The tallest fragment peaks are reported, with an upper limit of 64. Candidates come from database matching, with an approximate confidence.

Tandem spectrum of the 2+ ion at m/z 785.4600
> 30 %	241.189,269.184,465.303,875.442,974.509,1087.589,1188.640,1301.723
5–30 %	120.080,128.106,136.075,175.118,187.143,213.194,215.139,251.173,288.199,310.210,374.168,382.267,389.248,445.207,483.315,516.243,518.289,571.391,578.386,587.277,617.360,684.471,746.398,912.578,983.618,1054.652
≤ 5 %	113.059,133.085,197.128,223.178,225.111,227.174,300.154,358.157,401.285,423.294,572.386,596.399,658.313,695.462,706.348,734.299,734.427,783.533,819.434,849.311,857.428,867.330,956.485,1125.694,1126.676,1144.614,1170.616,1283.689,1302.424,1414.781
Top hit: (ac)-ILITIVEEVETLR (high)
Modified residues: acetylation on the N-terminus
Chemical formula: C71H124N16O23
Mass error: +1.9 ppm
Bond coverage: 11 of 12
Protein match: Plectin (PLEC, Q15149)
Protein positions: 3424-3436
Organism: Homo sapiens
Stretches of unproven order: I1-L2
Labelled peaks: b(2) = 269.184; y(10) = 1188.640; y(8) = 974.509; a(2) = 241.189; b(4)-H2O = 465.303; y(11) = 1301.723; y(7) = 875.442; y(9) = 1087.589; a(1) = 128.106; y(6) = 746.398; b(2)-H2O = 251.173; b(3) = 382.267; b(4) = 483.315; b(5)-H2O = 578.386; y(1) = 175.118; y(5) = 617.360; y(3) = 389.248; internal IT = 215.139; y(4) = 518.289; y(2) = 288.199; internal IT-CO = 187.143; b(6) = 695.462; internal IT-H2O = 197.128; internal LI = 227.174; y(7)-H2O = 857.428; b(5) = 596.399; internal VEE = 358.157

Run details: The sample originates from Homo sapiens. Recorded for this sample: strain: OVISE; material: cultured cells; genotype: ARID1A mutant with tet-inducible wild-type ARID1A; treatment: vehicle (DMSO); time: 96 h; medium: RPMI 1640 with 10% fetal calf serum. Protease: trypsin. Ion dissociation was performed by HCD.